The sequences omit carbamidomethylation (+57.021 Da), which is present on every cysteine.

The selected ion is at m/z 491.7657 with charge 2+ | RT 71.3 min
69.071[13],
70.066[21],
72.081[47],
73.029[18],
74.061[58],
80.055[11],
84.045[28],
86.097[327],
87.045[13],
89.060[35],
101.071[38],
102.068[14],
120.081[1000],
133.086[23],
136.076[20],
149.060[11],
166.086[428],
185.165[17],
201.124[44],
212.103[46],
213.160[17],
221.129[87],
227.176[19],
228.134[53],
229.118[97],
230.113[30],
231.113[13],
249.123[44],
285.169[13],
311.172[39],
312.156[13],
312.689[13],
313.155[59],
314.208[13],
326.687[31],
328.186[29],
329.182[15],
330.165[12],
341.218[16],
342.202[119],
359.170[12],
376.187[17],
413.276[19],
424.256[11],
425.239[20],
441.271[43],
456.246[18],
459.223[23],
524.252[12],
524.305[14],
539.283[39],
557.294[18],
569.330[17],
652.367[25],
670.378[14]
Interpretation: IDIVQTFF
P(correct): 99%
Also possible: nothing close
Modified residues: none
Molecular formula: C48H71N9O13
Precursor mass error: -0.3 ppm
Share of listed intensity explained: 87%
Backbone bonds with an ion: 6 of 7
Protein: Amino acid aldolase or racemase (H16_B1211, Q0K1X3)
Species: Cupriavidus necator
Precursor neutral mass: 981.517 Da
Cleavage: one end was not made by the enzyme
Order not shown by the fragments: I1-D2
Labelled peaks:
imm. V	72.081
imm. T	74.061
imm. Q-NH3	84.045
imm. L/I	86.097
imm. Q	101.071
imm. F	120.081
y1	166.086
internal IV-CO	185.165
a2	201.124
internal QT-H2O	212.103
internal IV	213.160
internal TF-CO	221.129
internal VQ	228.134
b2	229.118
internal QT	230.113
internal TF-H2O	231.113
internal TF	249.123
internal VQT-H2O	311.172
y2	313.155
a3	314.208
internal DIV	328.186
internal VQT	329.182
internal IVQ	341.218
b3	342.202
a4	413.276
b4	441.271
internal DIVQ	456.246
y4-H2O	524.252
b5	569.330
b6-H2O	652.367
b6	670.378

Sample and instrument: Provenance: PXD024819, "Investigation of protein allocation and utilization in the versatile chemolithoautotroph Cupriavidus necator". This sample is of Cupriavidus necator H16 origin. Experimental condition: strain: H16 (DSM 428); genome: GCA_000009285.2; material: whole cells; setting: chemostat steady state; medium: minimal medium, ammonium limitation (fructose carbon source); dilution rate: 0.25 per hour. Digestion enzyme: trypsin. Which instrument and fragmentation? Q Exactive HF and HCD.